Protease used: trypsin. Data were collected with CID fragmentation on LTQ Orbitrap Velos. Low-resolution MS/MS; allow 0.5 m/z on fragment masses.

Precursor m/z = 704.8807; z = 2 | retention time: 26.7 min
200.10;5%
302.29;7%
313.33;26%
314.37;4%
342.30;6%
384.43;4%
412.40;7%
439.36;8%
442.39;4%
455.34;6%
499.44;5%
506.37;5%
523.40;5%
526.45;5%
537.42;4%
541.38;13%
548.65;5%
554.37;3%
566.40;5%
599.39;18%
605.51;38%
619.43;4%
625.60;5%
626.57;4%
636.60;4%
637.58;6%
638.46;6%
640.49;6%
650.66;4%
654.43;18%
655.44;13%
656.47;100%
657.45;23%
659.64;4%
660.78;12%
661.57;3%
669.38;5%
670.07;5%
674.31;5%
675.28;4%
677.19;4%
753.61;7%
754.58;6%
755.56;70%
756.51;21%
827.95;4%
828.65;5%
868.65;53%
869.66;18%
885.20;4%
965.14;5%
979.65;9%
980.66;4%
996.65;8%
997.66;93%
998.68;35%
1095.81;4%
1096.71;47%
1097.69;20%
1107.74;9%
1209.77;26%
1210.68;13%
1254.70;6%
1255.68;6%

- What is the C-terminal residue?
  Lysine [K].

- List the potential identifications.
  #1 AQLVEIVGC[Carbamidomethyl]HFK[Label:13C(6)15N(2)] [99%]

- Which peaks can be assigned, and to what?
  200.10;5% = b2+
302.29;7% = y2+
313.33;26% = b3+
314.37;4% = n/a
342.30;6% = n/a
384.43;4% = a4+
412.40;7% = b4+
439.36;8% = y3+
442.39;4% = n/a
455.34;6% = n/a
499.44;5% = y8++
506.37;5% = n/a
523.40;5% = b5-H2O+
526.45;5% = n/a
537.42;4% = n/a
541.38;13% = b5+
548.65;5% = n/a
554.37;3% = n/a
566.40;5% = n/a
599.39;18% = y4+
605.51;38% = y10++
619.43;4% = n/a
625.60;5% = n/a
626.57;4% = n/a
636.60;4% = b6-H2O+
637.58;6% = b6-NH3+
638.46;6% = n/a
640.49;6% = n/a
650.66;4% = n/a
654.43;18% = b6+
655.44;13% = n/a
656.47;100% = y5+
657.45;23% = y5+ 13C
659.64;4% = n/a
660.78;12% = y11-H2O++
661.57;3% = n/a
669.38;5% = n/a
670.07;5% = n/a
674.31;5% = n/a
675.28;4% = n/a
677.19;4% = n/a
753.61;7% = b7+
754.58;6% = n/a
755.56;70% = y6+
756.51;21% = y6+ 13C
827.95;4% = n/a
828.65;5% = n/a
868.65;53% = y7+
869.66;18% = y7+ 13C
885.20;4% = n/a
965.14;5% = n/a
979.65;9% = y8-H2O+
980.66;4% = n/a
996.65;8% = n/a
997.66;93% = y8+
998.68;35% = y8+ 13C
1095.81;4% = n/a
1096.71;47% = y9+
1097.69;20% = y9+ 13C
1107.74;9% = b10+
1209.77;26% = y10+
1210.68;13% = y10+ 13C
1254.70;6% = b11+
1255.68;6% = b11+ 13C

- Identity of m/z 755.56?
  Peak m/z 755.56 -> y6+: the last 6 residues (VGCHFK), charge 1+.

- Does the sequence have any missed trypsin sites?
  Missed sites: 0.

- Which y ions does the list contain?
  y2, y3, y4, y5, y6, y7, y8, y9 and y10.

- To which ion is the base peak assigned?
  The ion at m/z 656.47 is y5+, corresponding to the last 5 residues (GCHFK), charge 1+.